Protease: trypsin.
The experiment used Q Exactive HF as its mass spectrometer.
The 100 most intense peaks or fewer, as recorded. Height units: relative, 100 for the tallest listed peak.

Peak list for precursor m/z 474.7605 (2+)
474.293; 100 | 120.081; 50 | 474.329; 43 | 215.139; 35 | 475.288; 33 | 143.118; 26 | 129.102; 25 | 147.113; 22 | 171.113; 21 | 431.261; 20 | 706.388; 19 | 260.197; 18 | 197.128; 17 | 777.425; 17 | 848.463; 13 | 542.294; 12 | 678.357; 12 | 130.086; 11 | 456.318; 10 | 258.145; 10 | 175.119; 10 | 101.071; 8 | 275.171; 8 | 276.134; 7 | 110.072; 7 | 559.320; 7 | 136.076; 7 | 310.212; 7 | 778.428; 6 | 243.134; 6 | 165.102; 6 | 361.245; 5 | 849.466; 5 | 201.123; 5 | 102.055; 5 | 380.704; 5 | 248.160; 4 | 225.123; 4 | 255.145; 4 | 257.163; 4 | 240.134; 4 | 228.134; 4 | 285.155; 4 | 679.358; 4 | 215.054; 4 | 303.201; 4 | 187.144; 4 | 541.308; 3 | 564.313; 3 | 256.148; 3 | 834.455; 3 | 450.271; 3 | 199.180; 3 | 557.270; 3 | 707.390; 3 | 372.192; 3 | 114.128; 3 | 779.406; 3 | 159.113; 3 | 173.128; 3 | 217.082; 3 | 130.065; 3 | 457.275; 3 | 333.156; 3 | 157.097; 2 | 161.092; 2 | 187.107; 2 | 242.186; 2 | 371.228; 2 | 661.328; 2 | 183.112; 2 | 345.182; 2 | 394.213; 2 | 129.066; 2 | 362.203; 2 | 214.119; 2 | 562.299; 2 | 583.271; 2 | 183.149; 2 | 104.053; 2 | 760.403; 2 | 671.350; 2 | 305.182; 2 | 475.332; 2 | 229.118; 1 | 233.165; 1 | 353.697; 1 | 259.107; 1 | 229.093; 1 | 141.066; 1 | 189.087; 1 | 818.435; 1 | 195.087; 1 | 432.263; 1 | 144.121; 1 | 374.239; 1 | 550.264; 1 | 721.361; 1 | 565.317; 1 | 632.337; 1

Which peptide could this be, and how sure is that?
{"ELFQGVQK": "99%"}

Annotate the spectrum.
120.081 [Imm-F] | 215.139 [a2] | 129.102 [y1-18] | 147.113 [y1] | 431.261 [y4] | 706.388 [y6] | 542.294 [y5-17] | 130.086 [y1-17] | 258.145 [y2-17] | 101.071 [Imm-Q] | 275.171 [y2] | 559.320 [y5] | 243.134 [b2] | 102.055 [a1] | 225.123 [b2-18] | 257.163 [y2-18] | 285.155 [internal QGV] | 557.270 [b5-18] | 707.390 [y6 M+1] | 372.192 [b3-18] | 333.156 [internal FQG] | 345.182 [y6-17^2] | 353.697 [y6^2] | 432.263 [y4 M+1] | 374.239 [y3]